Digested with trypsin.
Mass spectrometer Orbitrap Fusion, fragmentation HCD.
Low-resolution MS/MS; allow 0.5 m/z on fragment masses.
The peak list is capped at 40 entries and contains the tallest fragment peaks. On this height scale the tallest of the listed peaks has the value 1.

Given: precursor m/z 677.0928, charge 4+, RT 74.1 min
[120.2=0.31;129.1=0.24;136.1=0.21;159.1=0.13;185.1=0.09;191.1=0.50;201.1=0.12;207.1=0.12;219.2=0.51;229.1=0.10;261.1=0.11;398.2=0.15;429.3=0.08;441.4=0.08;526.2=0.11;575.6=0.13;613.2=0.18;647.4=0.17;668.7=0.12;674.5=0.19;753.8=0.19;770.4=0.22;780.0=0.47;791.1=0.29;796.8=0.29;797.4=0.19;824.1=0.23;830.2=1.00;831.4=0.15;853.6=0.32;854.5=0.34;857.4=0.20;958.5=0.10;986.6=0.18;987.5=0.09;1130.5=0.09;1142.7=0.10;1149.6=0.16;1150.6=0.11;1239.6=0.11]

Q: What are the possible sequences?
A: FAVEEGDHLTMLNVYEAFIKHNK
Conf.: firm, 99%
Also possible: none found

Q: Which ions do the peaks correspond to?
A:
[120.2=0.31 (imm(F));129.1=0.24 (y1-H2O+);136.1=0.21 (imm(Y));159.1=0.13 (none);185.1=0.09 (none);191.1=0.50 (a2+);201.1=0.12 (b2-H2O+);207.1=0.12 (none);219.2=0.51 (b2+);229.1=0.10 (none);261.1=0.11 (y2+);398.2=0.15 (y3+);429.3=0.08 (b4-H2O+ or y7++);441.4=0.08 (none);526.2=0.11 (y4+);575.6=0.13 (y9++);613.2=0.18 (none);647.4=0.17 (none);668.7=0.12 (none);674.5=0.19 (none);753.8=0.19 (y19+++);770.4=0.22 (none);780.0=0.47 (none);791.1=0.29 (none);796.8=0.29 (y20+++);797.4=0.19 (none);824.1=0.23 (none);830.2=1.00 (y21+++);831.4=0.15 (none);853.6=0.32 (y22+++);854.5=0.34 (y14++);857.4=0.20 (y7+ or a8+);958.5=0.10 (none);986.6=0.18 (y8+);987.5=0.09 (y8+ isotope);1130.5=0.09 (y19++);1142.7=0.10 (none);1149.6=0.16 (y9+);1150.6=0.11 (y9+ isotope);1239.6=0.11 (none)]

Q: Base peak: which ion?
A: Assignment for m/z 830.2: y21+++, i.e. the last 21 residues (VEEGDHLTMLNVYEAFIKHNK), charge 3+.